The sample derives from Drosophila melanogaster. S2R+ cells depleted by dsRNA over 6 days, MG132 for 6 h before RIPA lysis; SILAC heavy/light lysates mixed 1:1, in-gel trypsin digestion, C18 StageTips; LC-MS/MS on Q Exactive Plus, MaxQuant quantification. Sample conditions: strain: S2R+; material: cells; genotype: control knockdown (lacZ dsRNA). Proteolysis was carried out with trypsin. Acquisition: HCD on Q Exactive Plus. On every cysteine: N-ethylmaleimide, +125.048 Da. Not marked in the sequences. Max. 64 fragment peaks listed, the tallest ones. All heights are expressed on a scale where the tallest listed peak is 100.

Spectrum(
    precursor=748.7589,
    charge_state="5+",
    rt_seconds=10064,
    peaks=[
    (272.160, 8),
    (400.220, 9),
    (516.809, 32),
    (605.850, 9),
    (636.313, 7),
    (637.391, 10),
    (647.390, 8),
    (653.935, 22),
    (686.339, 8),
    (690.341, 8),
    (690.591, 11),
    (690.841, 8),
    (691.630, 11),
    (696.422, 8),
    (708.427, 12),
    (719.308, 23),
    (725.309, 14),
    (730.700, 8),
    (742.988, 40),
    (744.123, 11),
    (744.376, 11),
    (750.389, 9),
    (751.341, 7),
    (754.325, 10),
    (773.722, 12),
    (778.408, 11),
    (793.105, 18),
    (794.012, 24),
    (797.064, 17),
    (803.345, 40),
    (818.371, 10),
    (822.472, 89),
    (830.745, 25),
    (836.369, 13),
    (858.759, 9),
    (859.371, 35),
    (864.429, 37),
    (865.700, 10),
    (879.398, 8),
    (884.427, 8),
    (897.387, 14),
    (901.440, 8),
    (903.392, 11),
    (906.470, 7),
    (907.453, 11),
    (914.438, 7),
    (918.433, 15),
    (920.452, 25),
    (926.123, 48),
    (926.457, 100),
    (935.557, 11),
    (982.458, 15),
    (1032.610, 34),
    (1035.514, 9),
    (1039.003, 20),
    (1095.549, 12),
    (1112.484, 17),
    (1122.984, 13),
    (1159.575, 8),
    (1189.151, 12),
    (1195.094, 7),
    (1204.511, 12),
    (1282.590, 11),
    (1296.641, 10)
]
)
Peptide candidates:
1) NKM(+15.99)DEYQREHSDASHDITAYVSNPINAYLLTK (0.90)
Error: -0.1 ppm
Intensity explained: 29%
Bonds covered: 11 of 31
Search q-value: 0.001
Species: Drosophila melanogaster
Residues the ladder does not order: N1-D16, S22-N23, Y28-K32
Fragment assignments: 516.809 y9 2+, 637.391 y5, 653.935 b16 3+, 691.630 b17 3+, 708.427 y6, 725.309 b18 3+, 803.345 b20 3+, 822.472 y7, 836.369 b21 3+, 903.392 b23 3+, 935.557 y8, 1032.610 y9, 1122.984 b19 2+, 1204.511 b20 2+
Looks chimeric with: TLGQTTAQLIQSIKGEADQQQDADM(+15.99)KR (4+, m/z 748.38): 272.160 b3, 400.220 b4, 636.313 y5, 751.341 y6, 879.398 y7